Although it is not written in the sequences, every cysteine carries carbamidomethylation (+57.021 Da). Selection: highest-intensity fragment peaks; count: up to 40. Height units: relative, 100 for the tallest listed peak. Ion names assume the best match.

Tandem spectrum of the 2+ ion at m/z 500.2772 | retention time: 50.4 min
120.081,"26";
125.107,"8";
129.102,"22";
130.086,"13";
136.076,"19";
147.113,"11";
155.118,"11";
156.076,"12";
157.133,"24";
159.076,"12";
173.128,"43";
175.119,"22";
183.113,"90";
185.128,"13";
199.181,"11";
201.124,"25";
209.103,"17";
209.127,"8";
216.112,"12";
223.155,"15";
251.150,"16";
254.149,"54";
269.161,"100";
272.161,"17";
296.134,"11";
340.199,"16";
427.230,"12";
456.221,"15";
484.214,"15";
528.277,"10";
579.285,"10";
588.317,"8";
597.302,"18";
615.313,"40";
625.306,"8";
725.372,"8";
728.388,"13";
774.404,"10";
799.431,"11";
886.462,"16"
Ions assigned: 157.13 is int. AL-CO, 159.08 is int. SA, 173.13 is a2, 183.11 is b2-H2O, 185.13 is int. AL, 201.12 is b2, 209.10 is int. AH, 251.15 is y2-H2O, 254.15 is b3-H2O, 269.16 is y2, 272.16 is b3, 296.13 is int. SAH, 340.20 is y3, 427.23 is y4, 528.28 is y5, 597.30 is y6-H2O, 615.31 is y6, 728.39 is y7, 799.43 is y8, 886.46 is y9
Shortlist:
  LSALSTSAHI (0.99)
Calculated monoisotopic mass: 998.5397 Da
Bond coverage: 8 of 9
From protein: Ferritin (ftnA, B4EVN1)
Species: Proteus mirabilis

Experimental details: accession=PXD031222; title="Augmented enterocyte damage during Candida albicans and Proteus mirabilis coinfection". The study's record names Candida albicans and Proteus mirabilis HI4320. Experimental condition: strain: HI4320; medium: KBM cell culture medium; treatment: none (unconditioned medium); time: 5 h. Proteolysis was carried out with trypsin. The peptides were measured on Q Exactive HF.